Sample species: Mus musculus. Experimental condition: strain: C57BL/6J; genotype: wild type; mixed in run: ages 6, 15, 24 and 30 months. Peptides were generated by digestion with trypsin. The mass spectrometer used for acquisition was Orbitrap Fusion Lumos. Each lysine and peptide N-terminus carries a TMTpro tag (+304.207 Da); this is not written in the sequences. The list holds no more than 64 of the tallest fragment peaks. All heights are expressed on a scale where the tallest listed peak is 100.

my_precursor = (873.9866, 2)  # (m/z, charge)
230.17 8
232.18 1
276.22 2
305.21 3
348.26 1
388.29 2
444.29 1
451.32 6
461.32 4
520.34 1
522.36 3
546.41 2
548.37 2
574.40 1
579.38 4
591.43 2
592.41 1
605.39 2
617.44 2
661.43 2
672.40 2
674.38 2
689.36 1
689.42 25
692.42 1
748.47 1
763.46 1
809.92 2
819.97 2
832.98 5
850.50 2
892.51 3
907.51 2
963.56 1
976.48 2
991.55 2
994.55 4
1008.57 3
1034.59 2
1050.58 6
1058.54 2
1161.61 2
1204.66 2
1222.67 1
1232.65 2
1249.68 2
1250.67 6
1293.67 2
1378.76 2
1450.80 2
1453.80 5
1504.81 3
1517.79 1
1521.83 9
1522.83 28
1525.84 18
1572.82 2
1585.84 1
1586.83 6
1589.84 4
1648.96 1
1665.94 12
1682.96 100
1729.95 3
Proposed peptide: RLDSGSASM[Oxidation]AK (90%)
Formula: C60[13C]14H129N17[15N]4O24S; Monoisotopic mass: 1745.9591 Da; Share of listed intensity explained: 20%; Backbone bonds with an ion: 6 of 10; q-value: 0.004
Peak labels:
230.17 8 (?)
232.18 1 (?)
276.22 2 (?)
305.21 3 (intact tag)
348.26 1 (?)
388.29 2 (?)
444.29 1 (?)
451.32 6 (y1)
461.32 4 (b1)
520.34 1 (?)
522.36 3 (y2)
546.41 2 (a2)
548.37 2 (?)
574.40 1 (b2)
579.38 4 (?)
591.43 2 (?)
592.41 1 (?)
605.39 2 (y3-CH4SO)
617.44 2 (?)
661.43 2 (a3)
672.40 2 (b3-NH3)
674.38 2 (?)
689.36 1 (?)
689.42 25 (b3)
692.42 1 (y4-CH4SO)
748.47 1 (?)
763.46 1 (y5-CH4SO)
809.92 2 (?)
819.97 2 (?)
832.98 5 (?)
850.50 2 (?)
892.51 3 (?)
907.51 2 (y7-CH4SO)
963.56 1 (a7)
976.48 2 (?)
991.55 2 (b7)
994.55 4 (y8-CH4SO)
1008.57 3 (?)
1034.59 2 (?)
1050.58 6 (?)
1058.54 2 (y8)
1161.61 2 (b9-CH4SO)
1204.66 2 (?)
1222.67 1 (?)
1232.65 2 (b10-CH4SO)
1249.68 2 (?)
1250.67 6 (?)
1293.67 2 (?)
1378.76 2 (?)
1450.80 2 (?)
1453.80 5 (?)
1504.81 3 (?)
1517.79 1 (?)
1521.83 9 (?)
1522.83 28 (?)
1525.84 18 (?)
1572.82 2 (?)
1585.84 1 (?)
1586.83 6 (?)
1589.84 4 (?)
1648.96 1 (?)
1665.94 12 (?)
1682.96 100 (?)
1729.95 3 (?)